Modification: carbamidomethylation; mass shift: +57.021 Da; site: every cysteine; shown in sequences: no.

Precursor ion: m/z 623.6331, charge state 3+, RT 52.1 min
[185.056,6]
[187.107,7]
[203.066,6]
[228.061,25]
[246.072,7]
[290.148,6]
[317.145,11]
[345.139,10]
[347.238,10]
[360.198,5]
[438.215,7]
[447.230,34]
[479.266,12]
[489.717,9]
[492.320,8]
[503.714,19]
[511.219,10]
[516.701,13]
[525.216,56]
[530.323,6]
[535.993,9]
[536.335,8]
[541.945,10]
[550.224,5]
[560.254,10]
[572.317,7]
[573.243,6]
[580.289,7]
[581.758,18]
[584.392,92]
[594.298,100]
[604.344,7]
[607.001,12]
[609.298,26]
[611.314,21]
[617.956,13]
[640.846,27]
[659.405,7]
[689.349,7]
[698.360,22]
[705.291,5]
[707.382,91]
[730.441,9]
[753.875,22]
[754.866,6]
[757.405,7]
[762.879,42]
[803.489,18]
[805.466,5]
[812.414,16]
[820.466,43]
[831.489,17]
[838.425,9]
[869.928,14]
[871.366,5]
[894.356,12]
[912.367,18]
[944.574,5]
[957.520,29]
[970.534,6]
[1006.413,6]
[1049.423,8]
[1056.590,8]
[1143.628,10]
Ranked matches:
1) [Carbamyl]-SDVEDHSVHLLFSANR (0.99)
Mods: carbamylation on the N-terminus
Chemical formula: C79H121N25O28
Theoretical neutral mass: 1867.8813 Da
Precursor mass error: -2.0 ppm
Species: Homo sapiens
Residues the ladder does not order: A14-R16
Fragment ions: 594.30 is y5 | 707.38 is y6 | 525.22 is b9++ | 820.47 is y7 | 762.88 is y13++ | 447.23 is y4 | 957.52 is y8 | 640.85 is y11++ | 228.06 is b2-H2O | 753.88 is y13-H2O++ | 698.36 is y12++ | 912.37 is b8 | 581.76 is b10++ | 812.41 is y14++ | 869.93 is y15++ | 617.96 is precursor-NH3+++ | 479.27 is y8++ | 894.36 is b8-H2O | 317.15 is a3 | 1143.63 is y10 | 345.14 is b3 | 541.95 is y14+++ | 1049.42 is b9 | 1056.59 is y9 | 187.11 is internal SV | 580.29 is y15+++ | 246.07 is b2 | 689.35 is y12-H2O++ | 572.32 is y10++ | 360.20 is y3

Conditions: Taxon: Homo sapiens. Sample details: strain: BT-474; material: cultured breast cancer cells; extract: full proteome, hydrophilic strong anion exchange fractionation; fraction: 16. Peptides were produced with trypsin as the protease. These are HCD spectra.